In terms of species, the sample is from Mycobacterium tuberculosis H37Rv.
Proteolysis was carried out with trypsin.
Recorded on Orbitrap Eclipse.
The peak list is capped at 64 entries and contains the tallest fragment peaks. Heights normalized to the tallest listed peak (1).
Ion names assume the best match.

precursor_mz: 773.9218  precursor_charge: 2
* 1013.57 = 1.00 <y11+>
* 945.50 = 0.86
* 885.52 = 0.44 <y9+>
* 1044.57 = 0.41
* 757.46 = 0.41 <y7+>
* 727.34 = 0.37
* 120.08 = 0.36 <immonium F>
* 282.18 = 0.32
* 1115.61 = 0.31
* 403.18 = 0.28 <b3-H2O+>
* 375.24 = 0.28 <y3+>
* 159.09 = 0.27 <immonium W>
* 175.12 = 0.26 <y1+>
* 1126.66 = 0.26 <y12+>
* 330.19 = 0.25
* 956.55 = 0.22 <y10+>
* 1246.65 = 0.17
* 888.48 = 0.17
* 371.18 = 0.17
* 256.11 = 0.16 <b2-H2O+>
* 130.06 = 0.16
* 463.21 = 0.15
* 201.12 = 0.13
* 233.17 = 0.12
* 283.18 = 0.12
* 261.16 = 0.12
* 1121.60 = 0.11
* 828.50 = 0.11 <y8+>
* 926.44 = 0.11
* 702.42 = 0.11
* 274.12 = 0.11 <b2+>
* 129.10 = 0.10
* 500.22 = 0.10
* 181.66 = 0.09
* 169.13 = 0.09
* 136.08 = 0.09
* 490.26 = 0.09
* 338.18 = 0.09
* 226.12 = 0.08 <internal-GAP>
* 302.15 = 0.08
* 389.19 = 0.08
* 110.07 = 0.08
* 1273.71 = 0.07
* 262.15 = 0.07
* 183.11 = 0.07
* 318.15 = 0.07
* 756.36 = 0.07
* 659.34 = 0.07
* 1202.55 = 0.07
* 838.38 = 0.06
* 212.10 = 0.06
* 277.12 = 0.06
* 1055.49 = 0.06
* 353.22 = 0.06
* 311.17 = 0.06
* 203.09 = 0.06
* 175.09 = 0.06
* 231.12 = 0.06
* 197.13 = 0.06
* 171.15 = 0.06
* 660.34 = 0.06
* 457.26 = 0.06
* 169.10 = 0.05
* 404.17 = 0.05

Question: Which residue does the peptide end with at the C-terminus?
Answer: Arginine (R)

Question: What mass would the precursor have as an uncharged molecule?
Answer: Computed: 1545.829 Da. Method: (m/z − 1.00728) × 2.

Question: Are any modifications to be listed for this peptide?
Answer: No modifications to list.

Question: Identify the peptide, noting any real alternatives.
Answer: WSFIGAGAPTALTVR (confidence 0.99)
Probably mixed in: LSVMAVGGELVDISR [z=2] - b2+ = 201.12, y2+ = 262.15, y4+ = 490.26, y6+ = 702.42, y8+ = 888.48, y9+ = 945.50, y10+ = 1044.57, y11+ = 1115.61, y12+ = 1246.65